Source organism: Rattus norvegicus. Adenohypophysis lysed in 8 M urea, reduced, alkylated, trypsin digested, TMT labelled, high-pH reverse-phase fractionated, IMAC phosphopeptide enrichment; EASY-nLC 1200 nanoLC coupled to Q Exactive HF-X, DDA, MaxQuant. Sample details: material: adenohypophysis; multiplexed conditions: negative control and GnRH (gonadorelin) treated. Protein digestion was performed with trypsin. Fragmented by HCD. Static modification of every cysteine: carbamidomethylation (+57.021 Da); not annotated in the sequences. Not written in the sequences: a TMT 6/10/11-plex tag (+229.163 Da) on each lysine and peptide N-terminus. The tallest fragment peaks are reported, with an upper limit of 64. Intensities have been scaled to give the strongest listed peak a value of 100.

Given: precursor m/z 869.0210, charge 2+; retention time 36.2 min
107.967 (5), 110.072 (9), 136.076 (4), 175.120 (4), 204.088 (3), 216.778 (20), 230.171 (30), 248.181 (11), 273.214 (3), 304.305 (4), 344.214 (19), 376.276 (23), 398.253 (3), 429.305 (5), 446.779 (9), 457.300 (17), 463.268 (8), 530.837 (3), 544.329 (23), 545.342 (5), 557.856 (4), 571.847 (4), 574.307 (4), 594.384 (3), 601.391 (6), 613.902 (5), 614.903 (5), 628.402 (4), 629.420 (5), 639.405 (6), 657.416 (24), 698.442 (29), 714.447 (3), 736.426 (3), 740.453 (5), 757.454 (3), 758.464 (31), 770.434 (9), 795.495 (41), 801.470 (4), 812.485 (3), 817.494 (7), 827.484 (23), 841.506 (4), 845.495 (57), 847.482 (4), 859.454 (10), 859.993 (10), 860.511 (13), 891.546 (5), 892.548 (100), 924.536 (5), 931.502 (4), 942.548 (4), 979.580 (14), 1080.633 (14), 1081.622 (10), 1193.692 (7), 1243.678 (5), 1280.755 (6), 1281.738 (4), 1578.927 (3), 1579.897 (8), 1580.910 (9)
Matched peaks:
- 376.28: y_1
- 601.39: y_4
- 698.44: y_5
- 795.50: y_6
- 398.25: y_6²⁺
- 892.55: y_7
- 446.78: y_7²⁺
- 979.58: y_8
- 1080.63: y_9
- 1280.76: y_11
- 344.21: b_1
- 457.30: b_2
- 544.33: b_3
- 657.42: b_4
- 758.46: b_5
- 845.50: b_6
- 942.55: b_7
- 639.41: b_4-H2O
- 740.45: b_5-H2O
- 827.48: b_6-H2O
- 924.54: b_7-H2O
- 429.31: a_2
- 629.42: a_4
- 860.51: precursor-NH3²⁺
- 230.17: tag ion
Matches:
1) NLSITSPPPGPAK [very high]
Modifications: only the fixed ones
Precursor mass error: +2.1 ppm
Matched intensity: 70%
Bond coverage: 10 of 12
From protein: Jouberin (Ahi1, Q6DTM3)
Protein's organism: Rattus norvegicus
Residues the ladder does not order: G10-A12